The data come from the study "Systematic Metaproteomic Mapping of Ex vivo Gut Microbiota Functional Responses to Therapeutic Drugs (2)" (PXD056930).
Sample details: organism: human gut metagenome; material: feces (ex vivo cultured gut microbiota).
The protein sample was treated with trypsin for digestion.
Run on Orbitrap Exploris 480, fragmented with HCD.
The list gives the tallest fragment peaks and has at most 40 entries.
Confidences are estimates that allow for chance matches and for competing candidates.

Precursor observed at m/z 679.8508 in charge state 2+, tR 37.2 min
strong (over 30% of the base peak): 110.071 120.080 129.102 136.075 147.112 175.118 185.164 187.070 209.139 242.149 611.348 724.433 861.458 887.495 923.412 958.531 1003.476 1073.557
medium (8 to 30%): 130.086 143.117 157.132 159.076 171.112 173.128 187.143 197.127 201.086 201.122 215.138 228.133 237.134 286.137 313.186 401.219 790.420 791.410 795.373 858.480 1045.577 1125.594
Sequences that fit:
1. DAVDAYIPIPER 99%
Chemical formula: C61H95N15O20 | Theoretical neutral mass: 1357.6878 Da | Mass error: -0.5 ppm | Explained intensity: 34% | Bonds covered: 7 of 11 | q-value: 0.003 | Precursor neutral mass: 1357.687 Da | Order not shown by the fragments: D1-A2, P8-E11
Fragment annotation:
175.118,y1
611.348,y5
724.433,y6
887.495,y7
958.531,y8
1073.557,y9
187.070,b2
286.137,b3
159.076,a2
136.075,immonium Y